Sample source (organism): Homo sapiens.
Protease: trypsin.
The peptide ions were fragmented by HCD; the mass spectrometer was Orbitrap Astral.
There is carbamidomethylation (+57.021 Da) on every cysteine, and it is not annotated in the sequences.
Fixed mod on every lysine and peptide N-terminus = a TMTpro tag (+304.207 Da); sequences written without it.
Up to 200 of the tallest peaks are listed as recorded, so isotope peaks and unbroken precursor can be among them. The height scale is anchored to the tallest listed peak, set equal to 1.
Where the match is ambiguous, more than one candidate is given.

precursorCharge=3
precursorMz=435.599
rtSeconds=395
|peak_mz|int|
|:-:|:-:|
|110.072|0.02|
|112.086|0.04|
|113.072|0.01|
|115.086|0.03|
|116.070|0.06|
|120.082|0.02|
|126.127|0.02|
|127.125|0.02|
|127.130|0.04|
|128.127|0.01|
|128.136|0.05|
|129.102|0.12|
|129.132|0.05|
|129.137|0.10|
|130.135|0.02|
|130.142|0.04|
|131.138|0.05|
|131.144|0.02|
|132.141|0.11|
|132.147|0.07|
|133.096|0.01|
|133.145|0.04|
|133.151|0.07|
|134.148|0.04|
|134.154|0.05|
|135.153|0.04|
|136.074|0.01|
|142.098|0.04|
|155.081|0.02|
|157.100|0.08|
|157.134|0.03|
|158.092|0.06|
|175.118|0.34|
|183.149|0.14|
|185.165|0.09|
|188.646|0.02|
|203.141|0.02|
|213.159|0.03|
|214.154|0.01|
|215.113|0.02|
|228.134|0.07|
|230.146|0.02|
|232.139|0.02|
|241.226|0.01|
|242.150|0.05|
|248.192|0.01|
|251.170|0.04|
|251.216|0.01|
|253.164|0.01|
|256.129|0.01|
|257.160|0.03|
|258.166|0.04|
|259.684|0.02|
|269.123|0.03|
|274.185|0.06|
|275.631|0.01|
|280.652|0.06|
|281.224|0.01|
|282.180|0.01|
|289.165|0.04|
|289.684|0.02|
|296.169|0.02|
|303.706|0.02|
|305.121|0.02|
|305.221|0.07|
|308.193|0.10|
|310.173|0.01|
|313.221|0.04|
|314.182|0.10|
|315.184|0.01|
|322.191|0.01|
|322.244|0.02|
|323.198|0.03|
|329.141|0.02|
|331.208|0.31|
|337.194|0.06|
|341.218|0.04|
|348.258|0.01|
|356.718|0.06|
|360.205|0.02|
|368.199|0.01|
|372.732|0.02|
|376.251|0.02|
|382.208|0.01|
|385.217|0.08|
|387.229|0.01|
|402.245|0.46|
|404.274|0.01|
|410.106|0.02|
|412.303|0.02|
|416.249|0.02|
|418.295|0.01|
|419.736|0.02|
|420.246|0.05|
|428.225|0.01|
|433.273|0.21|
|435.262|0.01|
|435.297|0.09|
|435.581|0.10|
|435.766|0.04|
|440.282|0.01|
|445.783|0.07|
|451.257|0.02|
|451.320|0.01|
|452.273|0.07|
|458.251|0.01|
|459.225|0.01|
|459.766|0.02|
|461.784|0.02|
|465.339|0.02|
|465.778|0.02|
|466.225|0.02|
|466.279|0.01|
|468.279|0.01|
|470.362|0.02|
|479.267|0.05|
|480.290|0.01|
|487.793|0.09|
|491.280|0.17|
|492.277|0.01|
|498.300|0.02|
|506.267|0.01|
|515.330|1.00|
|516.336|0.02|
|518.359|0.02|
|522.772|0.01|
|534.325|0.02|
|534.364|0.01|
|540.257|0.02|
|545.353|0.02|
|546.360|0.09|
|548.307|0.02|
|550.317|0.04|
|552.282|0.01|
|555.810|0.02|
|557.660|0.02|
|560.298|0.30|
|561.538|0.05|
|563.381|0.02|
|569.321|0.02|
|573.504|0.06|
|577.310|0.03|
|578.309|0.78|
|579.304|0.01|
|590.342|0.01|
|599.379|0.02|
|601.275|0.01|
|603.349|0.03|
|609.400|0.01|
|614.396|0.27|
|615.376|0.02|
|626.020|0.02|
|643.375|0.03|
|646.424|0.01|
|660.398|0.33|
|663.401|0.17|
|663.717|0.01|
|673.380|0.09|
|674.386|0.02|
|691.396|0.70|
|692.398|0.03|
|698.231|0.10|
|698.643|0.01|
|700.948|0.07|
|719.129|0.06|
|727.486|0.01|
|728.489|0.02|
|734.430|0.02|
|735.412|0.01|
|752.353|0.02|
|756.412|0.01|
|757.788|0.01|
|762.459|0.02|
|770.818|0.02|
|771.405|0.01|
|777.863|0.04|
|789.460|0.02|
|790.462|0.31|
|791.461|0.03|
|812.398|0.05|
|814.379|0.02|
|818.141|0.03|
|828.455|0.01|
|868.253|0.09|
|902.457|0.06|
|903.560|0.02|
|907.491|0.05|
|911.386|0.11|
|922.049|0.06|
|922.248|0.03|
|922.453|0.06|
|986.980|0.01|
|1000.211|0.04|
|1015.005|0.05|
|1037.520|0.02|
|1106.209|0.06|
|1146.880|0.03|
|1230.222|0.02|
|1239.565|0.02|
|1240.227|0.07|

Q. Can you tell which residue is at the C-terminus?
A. R (arginine).

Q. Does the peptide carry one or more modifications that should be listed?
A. The answer is no.

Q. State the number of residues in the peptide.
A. Its length is 10 residues.

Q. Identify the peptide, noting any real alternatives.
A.
* DASLVIAGVR [0.99]

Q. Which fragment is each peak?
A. 112.086 imm(R-NH3), 126.127 reporter ion, 127.125 reporter ion, 127.130 reporter ion, 128.127 reporter ion, 128.136 reporter ion, 129.132 reporter ion, 129.137 reporter ion, 130.135 reporter ion, 130.142 reporter ion, 131.138 reporter ion, 131.144 reporter ion, 132.141 reporter ion, 132.147 reporter ion, 133.145 reporter ion, 133.151 reporter ion, 134.148 reporter ion, 134.154 reporter ion, 135.153 reporter ion, 158.092 y1-NH3, 175.118 y1, 185.165 internal-LV-CO, 213.159 internal-LV, 228.134 internal-AGV, 242.150 internal-IAG, 257.160 y2-NH3, 258.166 y5^2+, 274.185 y2, 314.182 y3-NH3, 315.184 y3-NH3 13C, 331.208 y3, 341.218 internal-VIAG, 385.217 y4-NH3, 402.245 y4, 420.246 b1, 491.280 b2, 498.300 y5-NH3, 515.330 y5, 516.336 y5 13C, 550.317 a3, 560.298 b3-H2O, 578.309 b3, 614.396 y6, 663.401 a4, 673.380 b4-H2O, 674.386 b4-H2O 13C, 691.396 b4, 692.398 b4 13C, 727.486 y7, 790.462 b5, 791.461 b5 13C, 903.560 b6

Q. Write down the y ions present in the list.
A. y1, y2, y3, y4, y5, y6 and y7.

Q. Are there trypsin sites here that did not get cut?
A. None were missed.

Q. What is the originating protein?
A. Hyaluronan and proteoglycan link protein 2 (HAPLN2, Q9GZV7), residues 110 to 119.

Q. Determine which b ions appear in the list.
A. b1, b2, b3, b4, b5 and b6.